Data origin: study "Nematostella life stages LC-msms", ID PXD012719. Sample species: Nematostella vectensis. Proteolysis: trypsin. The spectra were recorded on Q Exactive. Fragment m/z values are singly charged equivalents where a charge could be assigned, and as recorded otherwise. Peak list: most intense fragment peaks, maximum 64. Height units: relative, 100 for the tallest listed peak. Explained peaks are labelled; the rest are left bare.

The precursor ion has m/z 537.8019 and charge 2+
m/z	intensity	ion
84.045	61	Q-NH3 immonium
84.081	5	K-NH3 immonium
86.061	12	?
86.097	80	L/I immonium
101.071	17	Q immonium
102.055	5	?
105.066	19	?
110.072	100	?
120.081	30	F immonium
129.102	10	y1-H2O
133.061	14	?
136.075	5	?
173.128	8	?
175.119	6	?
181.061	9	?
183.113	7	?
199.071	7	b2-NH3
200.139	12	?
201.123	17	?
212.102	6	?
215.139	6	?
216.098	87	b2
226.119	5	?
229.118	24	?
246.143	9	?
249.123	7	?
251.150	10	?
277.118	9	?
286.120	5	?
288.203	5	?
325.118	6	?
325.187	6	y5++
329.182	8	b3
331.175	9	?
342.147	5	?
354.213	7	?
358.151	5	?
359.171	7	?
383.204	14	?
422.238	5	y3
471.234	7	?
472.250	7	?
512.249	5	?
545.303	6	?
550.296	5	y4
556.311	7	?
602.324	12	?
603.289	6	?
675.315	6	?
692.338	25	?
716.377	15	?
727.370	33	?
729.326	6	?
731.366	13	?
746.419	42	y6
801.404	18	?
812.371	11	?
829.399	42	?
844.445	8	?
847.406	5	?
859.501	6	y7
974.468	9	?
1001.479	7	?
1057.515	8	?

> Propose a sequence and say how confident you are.
SQIPVQFQK, firm, 98%

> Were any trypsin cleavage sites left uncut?
Zero.

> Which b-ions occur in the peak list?
b2 and b3.

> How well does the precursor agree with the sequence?
+2.1 ppm, based on a calculated m/z of 537.8007.